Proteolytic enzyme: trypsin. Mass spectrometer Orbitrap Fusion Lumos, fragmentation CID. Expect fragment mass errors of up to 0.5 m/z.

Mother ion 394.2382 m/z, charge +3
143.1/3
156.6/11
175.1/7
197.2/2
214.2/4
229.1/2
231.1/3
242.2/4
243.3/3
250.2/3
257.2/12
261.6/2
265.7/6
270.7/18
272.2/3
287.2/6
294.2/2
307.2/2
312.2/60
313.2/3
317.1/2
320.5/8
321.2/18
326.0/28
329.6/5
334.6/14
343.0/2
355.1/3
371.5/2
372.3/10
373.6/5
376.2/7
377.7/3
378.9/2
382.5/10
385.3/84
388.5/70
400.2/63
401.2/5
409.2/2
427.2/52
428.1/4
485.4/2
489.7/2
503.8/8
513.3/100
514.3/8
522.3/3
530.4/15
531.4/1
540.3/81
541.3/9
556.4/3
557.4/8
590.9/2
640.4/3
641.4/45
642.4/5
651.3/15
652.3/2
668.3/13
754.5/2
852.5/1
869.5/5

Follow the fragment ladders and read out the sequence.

Neutral mass 1179.693 Da (precursor m/z 394.2382, 3+).

Reading the y ions from the C-terminus, with water plus a proton (19.018) as the start:
y1 175.1: +156.1 = R
y2 312.2: +137.1 = H
y3 427.2: +115.0 = D
y4 540.3: +113.1 = L/I
y5 668.3: +128.0 = Q
The gap from the last y ion to the whole peptide (MH+) is 512.4, which corresponds to a mass that would fit P + W, after taking off the terminal +229.16

b ions read from the N-terminal end; the starting point is a proton (1.007):
b1 287.2: +286.2 = G with the terminal +229.16
b2 400.2: +113.0 = L/I
b3 513.3: +113.1 = L/I
b4 641.4: +128.1 = Q
b5 754.5: +113.1 = L/I
b6 869.5: +115.0 = D
The last b ion falls 293.2 short of MH+ minus water, which corresponds to a mass that would fit H + R

The matched peptide is [TMT6plex]-GLLQLDHR, calculated mass 1179.693 Da. These steps cannot tell L from I.

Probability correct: 99%
Marked peaks:
175.1	y1
312.2	y2
156.6	y2++
427.2	y3
214.2	y3++
540.3	y4
270.7	y4++
668.3	y5
334.6	y5++
287.2	b1
400.2	b2
513.3	b3
257.2	b3++
641.4	b4
321.2	b4++
754.5	b5
377.7	b5++
869.5	b6
503.8	b7++
294.2	y2-H2O
522.3	y4-H2O
651.3	y5-NH3
372.3	a2
388.5	parent-H2O+++
401.2	b2 isotope
428.1	y3 isotope
514.3	b3 isotope
541.3	y4 isotope
642.4	b4 isotope
652.3	y5-NH3 isotope